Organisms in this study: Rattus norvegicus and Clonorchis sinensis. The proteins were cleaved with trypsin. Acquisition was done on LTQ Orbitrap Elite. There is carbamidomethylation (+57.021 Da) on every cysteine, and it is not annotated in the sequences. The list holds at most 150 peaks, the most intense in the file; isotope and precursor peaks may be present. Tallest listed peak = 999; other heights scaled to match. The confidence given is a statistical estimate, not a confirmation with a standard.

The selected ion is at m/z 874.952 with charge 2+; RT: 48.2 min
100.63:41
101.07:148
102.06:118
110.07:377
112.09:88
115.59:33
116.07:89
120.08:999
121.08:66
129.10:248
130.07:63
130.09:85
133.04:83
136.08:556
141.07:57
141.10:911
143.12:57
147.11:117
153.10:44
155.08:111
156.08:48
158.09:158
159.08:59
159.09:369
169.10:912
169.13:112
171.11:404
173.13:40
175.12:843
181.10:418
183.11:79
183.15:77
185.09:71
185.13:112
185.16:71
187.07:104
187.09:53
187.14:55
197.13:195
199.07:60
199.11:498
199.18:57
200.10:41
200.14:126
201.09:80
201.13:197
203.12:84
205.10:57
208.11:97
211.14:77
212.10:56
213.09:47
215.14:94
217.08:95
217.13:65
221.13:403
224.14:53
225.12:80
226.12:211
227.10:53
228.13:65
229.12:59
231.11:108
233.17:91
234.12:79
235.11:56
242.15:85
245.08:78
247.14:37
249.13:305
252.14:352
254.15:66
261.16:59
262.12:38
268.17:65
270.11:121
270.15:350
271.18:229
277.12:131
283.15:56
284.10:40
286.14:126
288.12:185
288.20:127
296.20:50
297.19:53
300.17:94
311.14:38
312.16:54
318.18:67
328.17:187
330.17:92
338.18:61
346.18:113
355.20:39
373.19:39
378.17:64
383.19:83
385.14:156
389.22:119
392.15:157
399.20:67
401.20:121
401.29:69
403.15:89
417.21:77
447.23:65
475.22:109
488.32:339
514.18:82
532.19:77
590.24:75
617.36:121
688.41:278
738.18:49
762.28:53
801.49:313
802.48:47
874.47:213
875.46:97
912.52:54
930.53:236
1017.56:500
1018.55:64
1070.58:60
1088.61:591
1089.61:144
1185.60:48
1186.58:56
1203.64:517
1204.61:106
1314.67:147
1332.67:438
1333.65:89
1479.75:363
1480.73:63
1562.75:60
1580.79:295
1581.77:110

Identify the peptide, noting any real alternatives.
#1 APTFEDASEIAESILR (near certain)

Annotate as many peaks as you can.
175.12 y(1) | 288.20 y(2) | 401.29 y(3) | 488.32 y(4) | 617.36 y(5) | 688.41 y(6) | 801.49 y(7) | 930.53 y(8) | 1017.56 y(9) | 1088.61 y(10) | 1203.64 y(11) | 1332.67 y(12) | 1479.75 y(13) | 1580.79 y(14) | 169.10 b(2) | 270.15 b(3) | 417.21 b(4) | 158.09 y(1)-NH3 | 271.18 y(2)-NH3 | 912.52 y(8)-H2O | 1070.58 y(10)-H2O | 1186.58 y(11)-NH3 | 1314.67 y(12)-H2O | 252.14 b(3)-H2O | 399.20 b(4)-H2O | 141.10 a(2) | 242.15 a(3) | 389.22 a(4) | 141.07 internal-AS-H2O | 159.08 internal-AS | 171.11 internal-PT-CO | 173.13 internal-SI-CO | 181.10 internal-PT-H2O | 185.13 internal-IA | 187.07 internal-DA | 199.07 internal-SE-H2O | 199.11 internal-PT | 201.09 internal-AE | 201.13 internal-SI | 217.08 internal-SE | 221.13 internal-TF-CO | 231.11 internal-TF-H2O | 245.08 internal-ED | 249.13 internal-TF | 270.11 internal-ASE-H2O | 277.12 internal-FE | 288.12 internal-ASE | 312.16 internal-SEI-H2O | 328.17 internal-PTF-H2O | 330.17 internal-SEI | 346.18 internal-PTF | 378.17 internal-TFE | 392.15 internal-FED | 401.20 internal-ASEI | 403.15 internal-EDAS | 475.22 internal-PTFE | 102.06 imm(E) | 112.09 imm(R-NH3) | 120.08 imm(F) | 121.08 imm(F) 13C | 1089.61 y(10) 13C

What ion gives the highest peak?
The m/z 120.08 peak is imm(F), meaning the immonium ion of phenylalanine.

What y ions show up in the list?
y1, y2, y3, y4, y5, y6, y7, y8, y9, y10, y11, y12, y13 and y14.

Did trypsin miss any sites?
Missed cleavages: none.